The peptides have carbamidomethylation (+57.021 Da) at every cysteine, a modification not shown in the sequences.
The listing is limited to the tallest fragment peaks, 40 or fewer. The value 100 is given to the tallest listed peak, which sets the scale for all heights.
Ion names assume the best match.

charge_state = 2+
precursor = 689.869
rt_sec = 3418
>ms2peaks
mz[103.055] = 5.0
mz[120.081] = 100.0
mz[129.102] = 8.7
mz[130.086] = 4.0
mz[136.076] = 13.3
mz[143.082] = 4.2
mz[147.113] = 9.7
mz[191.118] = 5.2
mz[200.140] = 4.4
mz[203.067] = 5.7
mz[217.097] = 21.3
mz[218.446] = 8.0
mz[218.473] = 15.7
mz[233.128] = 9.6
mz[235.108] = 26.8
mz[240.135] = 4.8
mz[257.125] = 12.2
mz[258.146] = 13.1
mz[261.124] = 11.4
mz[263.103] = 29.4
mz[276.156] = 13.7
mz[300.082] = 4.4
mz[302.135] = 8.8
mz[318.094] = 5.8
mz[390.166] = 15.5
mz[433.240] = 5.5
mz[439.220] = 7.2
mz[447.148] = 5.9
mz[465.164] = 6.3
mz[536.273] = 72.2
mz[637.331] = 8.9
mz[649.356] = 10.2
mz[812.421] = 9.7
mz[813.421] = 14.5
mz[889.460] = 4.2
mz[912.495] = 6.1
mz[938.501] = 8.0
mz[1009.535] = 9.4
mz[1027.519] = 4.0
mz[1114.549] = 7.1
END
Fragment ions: 147.11: y1 +K, 433.24: y4 +TNA, 637.33: y6 +GF, 938.50: y9 +STL, 1009.54: y10 +A, 143.08: b2 +AA, 257.13: b3 +N, 129.10: y1-H2O, 130.09: y1-NH3, 200.14: y2-H2O, 120.08: F immonium
Candidate sequences:
#1 AANLASTLGFTNAK, probability 0.99
Modified residues: none
Elemental formula: C60H99N17O20
Bond coverage: 7 of 13
From protein: Sulfurtransferase (Tst1, Q9VG33)
Location: 83-96
Measured neutral mass: 1377.723 Da
Apparently also in the isolation window: FDSDVYLPYEK (2+, m/z 688.32): 263.10: b2, 276.16: y2, 439.22: y3, 465.16: b4, 536.27: y4, 649.36: y5, 812.42: y6

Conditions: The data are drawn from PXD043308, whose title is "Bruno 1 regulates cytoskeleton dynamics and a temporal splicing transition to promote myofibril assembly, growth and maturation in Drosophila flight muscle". Derived from Drosophila melanogaster. Dissected flight muscle (30 flies per sample) processed with iST kit (trypsin); peptides separated on 25 cm C18 nanoLC column, 100 min gradient; Q Exactive HF, data-dependent top-10 acquisition, label-free. Sample details: material: flight muscle. Digestion of the proteins employed trypsin. Instrument used: Q Exactive HF. Fragmentation used: HCD.